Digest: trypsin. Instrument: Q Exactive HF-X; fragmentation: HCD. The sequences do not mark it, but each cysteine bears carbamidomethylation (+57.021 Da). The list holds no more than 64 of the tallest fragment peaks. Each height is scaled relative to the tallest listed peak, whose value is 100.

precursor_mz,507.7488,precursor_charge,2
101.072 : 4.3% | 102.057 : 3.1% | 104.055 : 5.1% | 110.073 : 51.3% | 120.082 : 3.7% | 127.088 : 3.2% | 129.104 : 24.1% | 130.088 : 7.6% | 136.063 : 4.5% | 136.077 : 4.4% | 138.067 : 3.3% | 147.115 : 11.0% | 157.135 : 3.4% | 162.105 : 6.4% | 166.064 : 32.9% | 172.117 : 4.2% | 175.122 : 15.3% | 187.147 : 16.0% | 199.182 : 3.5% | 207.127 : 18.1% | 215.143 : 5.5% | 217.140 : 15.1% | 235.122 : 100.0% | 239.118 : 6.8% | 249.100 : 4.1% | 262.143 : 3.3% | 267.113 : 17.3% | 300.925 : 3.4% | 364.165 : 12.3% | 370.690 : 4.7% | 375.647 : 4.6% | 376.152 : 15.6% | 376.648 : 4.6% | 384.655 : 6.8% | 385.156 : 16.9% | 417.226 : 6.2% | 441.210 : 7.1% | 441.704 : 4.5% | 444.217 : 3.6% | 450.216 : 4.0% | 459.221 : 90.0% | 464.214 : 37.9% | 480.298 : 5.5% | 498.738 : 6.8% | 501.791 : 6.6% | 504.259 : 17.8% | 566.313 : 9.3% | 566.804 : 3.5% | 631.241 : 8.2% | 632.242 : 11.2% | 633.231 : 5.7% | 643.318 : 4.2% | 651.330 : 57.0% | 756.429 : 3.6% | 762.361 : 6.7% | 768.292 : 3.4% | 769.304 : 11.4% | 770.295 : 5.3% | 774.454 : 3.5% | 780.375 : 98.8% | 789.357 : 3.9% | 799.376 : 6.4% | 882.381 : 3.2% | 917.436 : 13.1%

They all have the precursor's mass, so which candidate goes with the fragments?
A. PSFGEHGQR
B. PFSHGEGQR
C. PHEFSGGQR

C, sequence PHEFSGGQR. Ion matches (b and y): 3 for A, 3 for B and 9 for C.

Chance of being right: 0.99
Labelled peaks: 175.12: y1, 417.23: y4, 504.26: y5, 651.33: y6, 780.38: y7, 917.44: y8, 459.22: y8(2+), 235.12: b2, 364.17: b3, 762.36: y7-H2O, 450.22: y8-H2O(2+), 207.13: a2, 498.74: precursor-H2O(2+), 239.12: int HE-CO, 249.10: int HE-H2O, 267.11: int HE, 101.07: Imm-Q, 102.06: Imm-E, 110.07: Imm-H, 120.08: Imm-F